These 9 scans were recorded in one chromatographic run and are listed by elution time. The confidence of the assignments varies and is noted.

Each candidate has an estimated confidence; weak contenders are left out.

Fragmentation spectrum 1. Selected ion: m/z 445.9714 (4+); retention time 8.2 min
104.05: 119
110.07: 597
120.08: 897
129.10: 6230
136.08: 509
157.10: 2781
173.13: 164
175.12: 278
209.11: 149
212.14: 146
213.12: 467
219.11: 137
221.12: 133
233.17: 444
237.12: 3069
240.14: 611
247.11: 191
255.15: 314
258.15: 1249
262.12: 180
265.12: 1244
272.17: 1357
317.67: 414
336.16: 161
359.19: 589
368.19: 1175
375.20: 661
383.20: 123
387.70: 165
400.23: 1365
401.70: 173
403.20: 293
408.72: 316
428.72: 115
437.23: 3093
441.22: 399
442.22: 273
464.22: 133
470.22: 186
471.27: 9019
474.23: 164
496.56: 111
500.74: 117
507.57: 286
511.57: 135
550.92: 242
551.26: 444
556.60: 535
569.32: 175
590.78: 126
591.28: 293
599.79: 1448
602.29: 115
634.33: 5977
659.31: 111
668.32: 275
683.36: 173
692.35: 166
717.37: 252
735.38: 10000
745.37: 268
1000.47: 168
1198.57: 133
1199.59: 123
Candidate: LFNAHPTGEMNKHER (good)
Matched peaks: imm M (104.05); imm H (110.07); imm F (120.08); y1 (175.12); y3(2+) (221.12); a2 (233.17); b3 (375.20); y3 (441.22); y8(2+) (500.74); y13(3+) (507.57); y9(2+) (551.26); y14(3+) (556.60); y4 (569.32); y10-18(2+) (590.78); y10-17(2+) (591.28); y10(2+) (599.79); y11-18(2+) (659.31); y11(2+) (668.32); y5 (683.36); y8 (1000.47); y10 (1198.57)
Probable co-eluting peptide: GVTYAQPR, 2+, precursor 446.24. Ions: b2 (157.10); b3 (258.15); y2 (272.17); y3 (400.23); y4 (471.27); y5 (634.33); y6 (735.38)

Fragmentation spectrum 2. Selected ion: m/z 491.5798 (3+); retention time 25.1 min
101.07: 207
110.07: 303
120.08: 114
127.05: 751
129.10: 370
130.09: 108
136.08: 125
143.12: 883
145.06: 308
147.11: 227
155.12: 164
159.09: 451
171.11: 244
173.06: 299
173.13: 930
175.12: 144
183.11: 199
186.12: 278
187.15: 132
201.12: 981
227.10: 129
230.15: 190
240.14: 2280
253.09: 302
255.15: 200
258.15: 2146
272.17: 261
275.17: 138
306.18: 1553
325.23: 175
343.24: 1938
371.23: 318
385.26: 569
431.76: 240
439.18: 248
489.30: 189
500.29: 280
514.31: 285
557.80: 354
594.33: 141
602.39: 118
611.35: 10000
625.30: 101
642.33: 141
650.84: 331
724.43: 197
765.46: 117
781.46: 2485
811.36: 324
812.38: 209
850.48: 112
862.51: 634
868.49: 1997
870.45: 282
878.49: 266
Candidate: GDWDHPYLTLQK (firm)
Matched peaks: imm Q (101.07); imm H (110.07); y1-18 (129.10); y1-17 (130.09); imm Y (136.08); a2 (145.06); y1 (147.11); imm W (159.09); b2 (173.06); y2-17 (258.15); y2 (275.17); y3-17 (371.23); y7(2+) (431.76); y4 (489.30); y8(2+) (500.29); y9(2+) (557.80); y5 (602.39); y10-17(2+) (642.33); y10(2+) (650.84); y6 (765.46); y7 (862.51)
Probable co-eluting peptide: LSGLPELPR, 2+, precursor 491.29. Ions: y1 (175.12); b2 (201.12); y2 (272.17); y3 (385.26); y5 (611.35); y7 (781.46); y8 (868.49)

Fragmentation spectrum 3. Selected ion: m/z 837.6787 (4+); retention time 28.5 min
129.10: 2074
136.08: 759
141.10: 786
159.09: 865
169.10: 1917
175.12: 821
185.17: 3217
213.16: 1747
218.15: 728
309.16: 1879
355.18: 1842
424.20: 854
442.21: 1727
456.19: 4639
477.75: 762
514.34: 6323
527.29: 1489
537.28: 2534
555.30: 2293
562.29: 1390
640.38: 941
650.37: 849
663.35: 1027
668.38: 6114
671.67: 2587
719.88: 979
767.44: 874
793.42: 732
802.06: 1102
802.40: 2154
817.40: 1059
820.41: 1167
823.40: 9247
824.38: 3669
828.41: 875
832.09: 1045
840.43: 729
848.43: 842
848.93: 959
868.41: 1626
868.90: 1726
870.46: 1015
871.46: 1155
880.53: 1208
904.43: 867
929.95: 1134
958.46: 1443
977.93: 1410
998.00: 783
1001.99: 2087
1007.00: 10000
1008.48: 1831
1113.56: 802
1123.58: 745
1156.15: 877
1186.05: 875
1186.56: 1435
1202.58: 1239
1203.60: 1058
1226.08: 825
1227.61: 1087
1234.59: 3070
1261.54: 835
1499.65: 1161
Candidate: IVPAWSILPPNM(+15.99)PGYQENPSGYKYDPAKAK (good)
Matched peaks: y1-18 (129.10); imm Y (136.08); internal PA-28 (141.10); imm W (159.09); internal PA (169.10); a2 (185.17); b2 (213.16); y2 (218.15); internal PPN (309.16); internal PAW (355.18); internal PAWS (442.21); internal PPNM(+15.99) (456.19); y5 (514.34); internal PAWSI (555.30); y10-17(2+) (562.29); internal PAWSIL (668.38); y18(3+) (671.67); y13(2+) (719.88); b7 (767.44); y22(3+) (823.40); y15(2+) (848.43); y15(2+)+i (848.93); b8 (880.53); y16(2+) (929.95); y17(2+) (958.46); y18-18(2+) (998.00); y18(2+) (1007.00); y10-17 (1123.58); y21(2+) (1186.05); y21(2+)+i (1186.56); y22-64(2+) (1202.58); y22-17(2+) (1226.08); y22(2+) (1234.59)

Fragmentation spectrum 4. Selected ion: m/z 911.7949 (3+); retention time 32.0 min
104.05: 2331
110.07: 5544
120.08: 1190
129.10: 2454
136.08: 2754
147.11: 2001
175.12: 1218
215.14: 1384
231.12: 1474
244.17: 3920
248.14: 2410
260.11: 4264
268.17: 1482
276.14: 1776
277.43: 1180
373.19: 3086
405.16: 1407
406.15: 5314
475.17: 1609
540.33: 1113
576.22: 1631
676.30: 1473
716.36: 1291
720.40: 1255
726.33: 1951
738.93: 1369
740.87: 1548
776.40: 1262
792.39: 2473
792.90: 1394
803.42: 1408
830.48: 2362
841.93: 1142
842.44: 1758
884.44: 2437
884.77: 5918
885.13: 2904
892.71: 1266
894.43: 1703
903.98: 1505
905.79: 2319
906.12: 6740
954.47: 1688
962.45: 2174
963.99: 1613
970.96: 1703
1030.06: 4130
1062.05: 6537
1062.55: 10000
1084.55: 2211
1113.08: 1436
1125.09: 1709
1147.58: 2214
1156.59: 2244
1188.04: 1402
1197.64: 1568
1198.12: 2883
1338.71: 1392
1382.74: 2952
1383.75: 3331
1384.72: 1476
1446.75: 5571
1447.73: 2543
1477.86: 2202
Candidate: QFM(+15.99)STPVIMVHPNDTIADTIALM(+15.99)R (good)
Matched peaks: imm M (104.05); imm H (110.07); imm F (120.08); y1 (175.12); a2 (248.14); b2 (276.14); b3-18 (405.16); b3-17 (406.15); y6 (720.40); y14(2+) (792.39); y15(2+) (841.93); y15(2+)+i (842.44); precursor-18(3+) (905.79); precursor-17(3+) (906.12); y17(2+) (963.99); y19(2+) (1062.05); y19(2+)+i (1062.55); y21-17(2+) (1147.58); y13 (1446.75)

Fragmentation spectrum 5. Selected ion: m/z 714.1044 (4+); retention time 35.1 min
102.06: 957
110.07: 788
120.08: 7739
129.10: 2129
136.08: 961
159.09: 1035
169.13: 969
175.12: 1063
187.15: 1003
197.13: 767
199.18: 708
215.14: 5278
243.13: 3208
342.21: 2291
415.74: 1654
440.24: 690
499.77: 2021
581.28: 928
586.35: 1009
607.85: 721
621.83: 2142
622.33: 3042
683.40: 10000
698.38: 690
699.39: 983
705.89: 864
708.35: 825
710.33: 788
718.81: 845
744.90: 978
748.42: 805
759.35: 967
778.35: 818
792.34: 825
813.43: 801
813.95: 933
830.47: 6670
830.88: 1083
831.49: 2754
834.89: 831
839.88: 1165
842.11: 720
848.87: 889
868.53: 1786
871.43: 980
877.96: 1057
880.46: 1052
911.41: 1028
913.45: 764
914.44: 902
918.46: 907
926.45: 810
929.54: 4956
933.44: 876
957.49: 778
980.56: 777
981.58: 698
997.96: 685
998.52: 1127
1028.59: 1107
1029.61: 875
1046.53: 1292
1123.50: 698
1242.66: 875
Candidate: IEESDM(+15.99)YLRPDPDTFVVFPWRPK (good)
Matched peaks: imm E (102.06); imm F (120.08); y1-18 (129.10); imm Y (136.08); imm W (159.09); a2 (215.14); b2 (243.13); y5(2+) (342.21); y6(2+) (415.74); y4 (586.35); y5 (683.40); y12(2+) (744.90); y6-17 (813.43); y6 (830.47); b14-18(2+) (830.88); b14(2+) (839.88); y7 (929.54)

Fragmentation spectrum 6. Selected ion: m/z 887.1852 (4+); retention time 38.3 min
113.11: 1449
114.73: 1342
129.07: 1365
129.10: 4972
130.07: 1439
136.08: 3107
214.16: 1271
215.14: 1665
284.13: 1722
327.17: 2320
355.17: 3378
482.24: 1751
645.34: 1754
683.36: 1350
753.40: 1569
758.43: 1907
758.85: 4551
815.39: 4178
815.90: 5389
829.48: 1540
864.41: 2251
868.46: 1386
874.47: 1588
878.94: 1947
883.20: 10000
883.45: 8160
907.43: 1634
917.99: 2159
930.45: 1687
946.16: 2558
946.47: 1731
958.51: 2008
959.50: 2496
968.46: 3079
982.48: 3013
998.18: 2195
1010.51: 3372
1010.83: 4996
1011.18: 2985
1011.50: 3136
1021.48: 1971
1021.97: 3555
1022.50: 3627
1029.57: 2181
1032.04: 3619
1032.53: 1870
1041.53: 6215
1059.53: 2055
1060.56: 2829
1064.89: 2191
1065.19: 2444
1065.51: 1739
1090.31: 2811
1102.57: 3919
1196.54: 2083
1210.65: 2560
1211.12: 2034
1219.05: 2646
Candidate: (-17.03)-QTAAYGHFGRTDLDLPWEMTDKAEALKEQAGL (good)
Matched peaks: imm Y (136.08); b3 (284.13); a4 (327.17); b4 (355.17); y20(3+) (753.40); b14(2+) (758.85); b15(2+) (815.39); b15(2+)+i (815.90); y8 (829.48); y9 (958.51); b27(3+) (1010.51); b18(2+) (1021.48); b18(2+)+i (1021.97); y10 (1029.57)

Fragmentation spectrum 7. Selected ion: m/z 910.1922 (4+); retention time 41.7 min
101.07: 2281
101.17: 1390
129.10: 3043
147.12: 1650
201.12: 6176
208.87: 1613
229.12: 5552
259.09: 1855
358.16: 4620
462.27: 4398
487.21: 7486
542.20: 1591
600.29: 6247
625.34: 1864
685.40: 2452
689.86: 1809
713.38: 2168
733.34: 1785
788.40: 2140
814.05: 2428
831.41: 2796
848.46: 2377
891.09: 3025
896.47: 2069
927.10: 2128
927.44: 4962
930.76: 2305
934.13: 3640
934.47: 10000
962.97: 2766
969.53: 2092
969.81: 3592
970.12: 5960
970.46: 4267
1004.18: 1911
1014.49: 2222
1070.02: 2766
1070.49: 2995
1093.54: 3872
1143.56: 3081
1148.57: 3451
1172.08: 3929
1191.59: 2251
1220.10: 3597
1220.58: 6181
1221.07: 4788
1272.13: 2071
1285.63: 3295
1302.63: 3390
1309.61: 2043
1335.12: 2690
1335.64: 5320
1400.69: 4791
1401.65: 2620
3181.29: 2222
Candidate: DLEELLQQTEGSGVDVYTHGEMLPAHYYPAFK (good)
Matched peaks: imm Q (101.07); y1-18 (129.10); y1 (147.12); a2 (201.12); b2 (229.12); b3 (358.16); y4 (462.27); b4 (487.21); b5 (600.29); y5 (625.34); b6 (713.38); y6 (788.40); y16(2+) (962.97); y18(2+) (1070.02); y9 (1093.54); y21(2+) (1191.59); y22(2+) (1220.10); y24(2+) (1335.12); b13 (1400.69)

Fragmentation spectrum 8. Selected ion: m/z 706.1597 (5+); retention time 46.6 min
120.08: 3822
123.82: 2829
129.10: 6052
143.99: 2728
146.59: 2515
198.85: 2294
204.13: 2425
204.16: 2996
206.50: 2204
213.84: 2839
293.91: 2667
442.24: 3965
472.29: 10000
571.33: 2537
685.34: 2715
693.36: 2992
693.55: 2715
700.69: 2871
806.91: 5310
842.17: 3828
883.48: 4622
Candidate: M(+15.99)GVGQYFHKTPDDFIKEVLHIGDPQADPTVR (tentative)
Matched peaks: imm F (120.08); y8(2+) (442.24); y4 (472.29); y8 (883.48)

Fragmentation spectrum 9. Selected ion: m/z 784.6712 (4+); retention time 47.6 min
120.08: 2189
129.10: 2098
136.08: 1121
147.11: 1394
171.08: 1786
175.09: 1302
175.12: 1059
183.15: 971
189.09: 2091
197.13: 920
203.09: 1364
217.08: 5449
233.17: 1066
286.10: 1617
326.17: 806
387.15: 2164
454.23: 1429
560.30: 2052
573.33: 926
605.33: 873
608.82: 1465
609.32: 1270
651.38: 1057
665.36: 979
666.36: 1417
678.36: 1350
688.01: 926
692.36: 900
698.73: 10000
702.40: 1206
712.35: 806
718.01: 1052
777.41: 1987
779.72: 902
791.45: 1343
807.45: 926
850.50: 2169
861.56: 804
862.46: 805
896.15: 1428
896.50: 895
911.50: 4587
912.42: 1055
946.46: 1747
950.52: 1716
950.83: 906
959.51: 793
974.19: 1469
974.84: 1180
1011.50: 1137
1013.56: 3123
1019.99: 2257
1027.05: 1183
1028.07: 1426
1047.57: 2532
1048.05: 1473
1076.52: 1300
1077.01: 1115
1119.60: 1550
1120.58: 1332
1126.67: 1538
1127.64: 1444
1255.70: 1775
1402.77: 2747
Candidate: TDSTPVEQPKPTAGNPLFEIYSLFLDKK (good)
Matched peaks: imm F (120.08); y1-18 (129.10); imm Y (136.08); y1 (147.11); a2 (189.09); b2 (217.08); b3-18 (286.10); internal PVE (326.17); b4-18 (387.15); internal PVEQ (454.23); y7 (850.50); y8 (1013.56); y18(2+) (1027.05); y9 (1126.67); y10 (1255.70); y11 (1402.77)

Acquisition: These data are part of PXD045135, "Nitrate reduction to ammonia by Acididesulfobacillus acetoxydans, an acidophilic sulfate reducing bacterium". Source species: Acididesulfobacillus acetoxydans. Sample conditions: strain: DSM 29876; material: cells; medium: anoxic basal medium with glycerol and yeast extract; time: mid-exponential phase; treatment: nitrate as electron acceptor (20 mM nitrate). Cleaved with trypsin. Fragment spectra were generated by HCD and measured on Orbitrap Exploris 480.